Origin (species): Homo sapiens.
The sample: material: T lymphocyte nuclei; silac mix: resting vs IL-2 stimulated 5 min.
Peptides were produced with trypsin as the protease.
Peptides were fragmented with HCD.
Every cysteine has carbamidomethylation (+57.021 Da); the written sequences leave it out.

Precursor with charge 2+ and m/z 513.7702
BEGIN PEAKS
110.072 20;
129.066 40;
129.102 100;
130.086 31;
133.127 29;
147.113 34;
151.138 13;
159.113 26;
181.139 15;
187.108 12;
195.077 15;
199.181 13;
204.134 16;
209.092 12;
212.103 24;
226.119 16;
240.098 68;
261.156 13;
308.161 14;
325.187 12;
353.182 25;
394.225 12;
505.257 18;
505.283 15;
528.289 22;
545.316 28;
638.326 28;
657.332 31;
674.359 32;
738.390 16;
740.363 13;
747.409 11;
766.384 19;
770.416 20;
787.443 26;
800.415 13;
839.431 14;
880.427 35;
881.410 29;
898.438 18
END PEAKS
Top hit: [Gln->pyro-Glu]-QQLERQNK
Confidence in the match: 99%
Mods: cyclisation to pyroglutamate on the N-terminus
Monoisotopic mass: 1025.5254 Da
Intensity explained: 63%
Order taken from the database: Q1-Q2
Assignments:
BEGIN PEAKS
110.072 20 (unknown);
129.066 40 (unknown);
129.102 100 (y1-H2O+);
130.086 31 (y1-NH3+);
133.127 29 (unknown);
147.113 34 (y1+);
151.138 13 (unknown);
159.113 26 (unknown);
181.139 15 (unknown);
187.108 12 (unknown);
195.077 15 (unknown);
199.181 13 (unknown);
204.134 16 (unknown);
209.092 12 (unknown);
212.103 24 (a2+);
226.119 16 (unknown);
240.098 68 (b2+);
261.156 13 (y2+);
308.161 14 (unknown);
325.187 12 (a3+);
353.182 25 (b3+);
394.225 12 (y6++);
505.257 18 (p-NH3++);
505.283 15 (unknown);
528.289 22 (y4-NH3+);
545.316 28 (y4+);
638.326 28 (b5+);
657.332 31 (y5-NH3+);
674.359 32 (y5+);
738.390 16 (a6+);
740.363 13 (unknown);
747.409 11 (unknown);
766.384 19 (b6+);
770.416 20 (y6-NH3+);
787.443 26 (y6+);
800.415 13 (unknown);
839.431 14 (unknown);
880.427 35 (b7+);
881.410 29 (unknown);
898.438 18 (unknown)
END PEAKS